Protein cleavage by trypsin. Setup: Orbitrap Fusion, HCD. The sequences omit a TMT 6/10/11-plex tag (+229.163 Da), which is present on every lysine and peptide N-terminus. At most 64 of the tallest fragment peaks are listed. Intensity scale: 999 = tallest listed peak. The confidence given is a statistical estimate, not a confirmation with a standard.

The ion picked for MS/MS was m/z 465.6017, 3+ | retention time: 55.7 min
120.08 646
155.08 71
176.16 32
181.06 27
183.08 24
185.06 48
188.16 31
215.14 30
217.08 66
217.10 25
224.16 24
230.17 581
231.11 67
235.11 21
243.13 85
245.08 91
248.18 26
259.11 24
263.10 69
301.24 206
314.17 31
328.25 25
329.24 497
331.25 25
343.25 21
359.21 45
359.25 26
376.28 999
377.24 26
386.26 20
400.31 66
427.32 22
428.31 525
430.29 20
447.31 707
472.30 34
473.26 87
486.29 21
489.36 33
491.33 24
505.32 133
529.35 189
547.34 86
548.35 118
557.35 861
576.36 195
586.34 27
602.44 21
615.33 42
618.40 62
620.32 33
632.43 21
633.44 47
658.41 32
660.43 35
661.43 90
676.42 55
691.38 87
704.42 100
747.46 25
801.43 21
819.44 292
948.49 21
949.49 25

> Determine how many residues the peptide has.
The peptide has 8 residues.

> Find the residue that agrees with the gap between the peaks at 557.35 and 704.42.
Gap: 147.07 | Match: phenylalanine (F) | Residue mass: 147.07

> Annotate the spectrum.
120.08 F immonium, 217.08 internal-DE-CO, 224.16 y2^2, 230.17 cleaved tag, 235.11 internal-FD-CO, 245.08 internal-DE, 263.10 internal-FD, 301.24 a1, 329.24 b1, 359.25 y1-NH3, 376.28 y1, 400.31 a2, 428.31 b2, 430.29 y2-NH3, 447.31 y2, 529.35 a3, 557.35 b3, 576.36 y3, 676.42 a4, 691.38 y4, 704.42 b4, 801.43 b5-H2O, 819.44 b5, 948.49 b6, 949.49 y6-H2O

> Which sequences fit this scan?
- VVEFDEAK 99%

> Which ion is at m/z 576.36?
m/z: 576.36 | Ion: y3 | Description: the last 3 residues (EAK), charge 1+